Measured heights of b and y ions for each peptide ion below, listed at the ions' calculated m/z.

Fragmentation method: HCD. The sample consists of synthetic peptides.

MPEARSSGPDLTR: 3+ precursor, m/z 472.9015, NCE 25
-----
[175.119, 11] y1
[229.101, 9] b2
[276.167, 3] y2
[301.169, 12] y5^2+
[329.680, 3] y6^2+
[358.143, 6] b3
[380.176, 2] b7^2+
[389.251, 26] y3
[408.687, 1] b8^2+
[494.762, 6] y9^2+
[504.278, 6] y4
[514.727, 4] b10^2+
[530.281, 95] y10^2+
[571.269, 2] b11^2+
[594.802, 190] y11^2+
[601.330, 8] y5
[643.328, 999] y12^2+
[658.352, 5] y6
[759.345, 2] b7
[816.367, 5] b8
[832.416, 3] y8
-----

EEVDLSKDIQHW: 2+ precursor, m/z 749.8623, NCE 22
-----
[205.097, 54] y1
[259.092, 199] b2
[342.156, 423] y2
[358.161, 62] b3
[470.215, 65] y3
[473.188, 123] b4
[513.772, 53] y8^2+
[571.285, 110] y9^2+
[579.288, 25] b10^2+
[583.299, 131] y4
[586.272, 87] b5
[620.820, 462] y10^2+
[647.817, 999] b11^2+
[673.304, 56] b6
[685.341, 124] y11^2+
[698.326, 145] y5
[801.399, 32] b7
[826.421, 120] y6
[913.453, 355] y7
[916.426, 132] b8
[1026.537, 128] y8
[1029.510, 84] b9
[1141.564, 182] y9
[1157.568, 352] b10
[1240.632, 60] y10
[1294.627, 53] b11
-----

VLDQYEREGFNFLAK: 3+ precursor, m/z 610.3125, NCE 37
-----
[147.113, 777] y1
[213.160, 412] b2
[218.150, 999] y2
[331.234, 132] y3
[478.302, 131] y4
[592.345, 91] y5
[605.814, 71] y10^2+
[751.375, 255] y12^2+
[808.889, 588] y13^2+
[865.431, 271] y14^2+
[925.478, 79] y8
[1081.579, 90] y9
-----

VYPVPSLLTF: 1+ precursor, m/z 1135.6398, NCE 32
-----
[166.086, 45] y1
[263.139, 981] b2
[267.134, 261] y2
[360.192, 760] b3
[459.260, 151] b4
[677.387, 999] y6
[873.508, 109] y8
[1036.571, 58] y9
-----

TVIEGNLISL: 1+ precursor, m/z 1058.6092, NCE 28
-----
[201.123, 378] b2
[219.134, 48] y2
[314.207, 205] b3
[332.218, 73] y3
[443.250, 171] b4
[500.271, 60] b5
[614.314, 452] b6
[727.398, 999] b7
-----

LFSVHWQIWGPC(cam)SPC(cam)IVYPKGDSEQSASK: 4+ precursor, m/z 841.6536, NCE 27
-----
[147.113, 72] y1
[234.145, 64] y2
[261.160, 110] b2
[348.192, 34] b3
[392.214, 41] y4
[449.732, 129] b7^2+
[506.274, 78] b8^2+
[520.273, 58] y5
[567.275, 168] y11^2+
[584.319, 120] b5
[589.286, 133] y16^3+
[599.314, 143] b9^2+
[627.825, 204] b10^2+
[648.807, 101] y12^2+
[649.315, 73] y6
[676.351, 60] b11^2+
[698.341, 61] y13^2+
[703.991, 999] y19^3+
[722.998, 354] y20^3+
[736.347, 98] y7
[754.883, 46] y14^2+
[756.366, 48] b12^2+
[770.398, 141] b6
[785.024, 173] y21^3+
[834.898, 63] y15^2+
[883.425, 690] y16^2+
[898.457, 487] b7
[908.396, 104] y9
[926.941, 470] y17^2+
[927.432, 510] y24^3+
[1006.956, 234] y18^2+
[1011.541, 727] b8
[1036.491, 77] y10
[1055.483, 626] y19^2+
[1083.993, 864] y20^2+
[1133.543, 397] y11
[1177.033, 166] y21^2+
[1197.620, 244] b9
[1254.642, 270] b10
[1296.607, 166] y12
[1297.604, 109] y23^2+
[1395.675, 79] y13
-----

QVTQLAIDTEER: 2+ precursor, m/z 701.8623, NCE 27
-----
[175.119, 49] y1
[228.134, 303] b2
[304.162, 102] y2
[329.182, 149] b3
[417.204, 3] y7^2+
[433.204, 32] y3
[457.241, 70] b4
[473.746, 4] y8^2+
[534.252, 205] y4
[537.775, 17] y9^2+
[570.325, 82] b5
[588.299, 40] y10^2+
[637.833, 4] y11^2+
[641.362, 50] b6
[649.279, 476] y5
[754.446, 21] b7
[762.363, 494] y6
[833.400, 999] y7
[869.473, 6] b8
[946.484, 456] y8
[970.520, 3] b9
[1074.543, 177] y9
[1175.590, 674] y10
[1274.659, 24] y11
-----

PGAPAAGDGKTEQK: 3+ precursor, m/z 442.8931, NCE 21
-----
[147.113, 73] y1
[155.081, 188] b2
[226.119, 307] b3
[275.171, 159] y2
[323.171, 29] b4
[345.693, 502] y6^2+
[394.208, 170] b5
[403.206, 56] y7^2+
[404.214, 15] y3
[431.717, 133] y8^2+
[465.246, 114] b6
[467.235, 56] y9^2+
[502.754, 34] y10^2+
[505.262, 112] y4
[522.267, 49] b7
[526.754, 240] b12^2+
[551.280, 999] y11^2+
[586.799, 310] y12^2+
[590.783, 47] b13^2+
[615.310, 793] y13^2+
[637.294, 234] b8
[690.378, 60] y6
[694.315, 14] b9
[805.405, 30] y7
[862.427, 68] y8
[933.464, 38] y9
-----

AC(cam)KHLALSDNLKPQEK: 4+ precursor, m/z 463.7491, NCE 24
-----
[147.113, 293] y1
[232.075, 137] b2
[249.118, 85] b4^2+
[251.137, 82] y4^2+
[305.660, 234] b5^2+
[341.179, 308] b6^2+
[397.721, 95] b7^2+
[428.748, 215] y7^2+
[452.589, 101] y12^3+
[486.261, 95] y8^2+
[497.229, 172] b4
[498.275, 221] y13^3+
[498.750, 275] b9^2+
[501.267, 999] y4
[529.777, 435] y9^2+
[540.974, 438] y14^3+
[555.772, 488] b10^2+
[569.294, 272] b15^3+
[586.320, 748] y10^2+
[594.317, 507] y15^3+
[610.313, 182] b5
[612.314, 327] b11^2+
[621.838, 881] y11^2+
[629.362, 101] y5
[678.380, 163] y12^2+
[746.910, 74] y13^2+
-----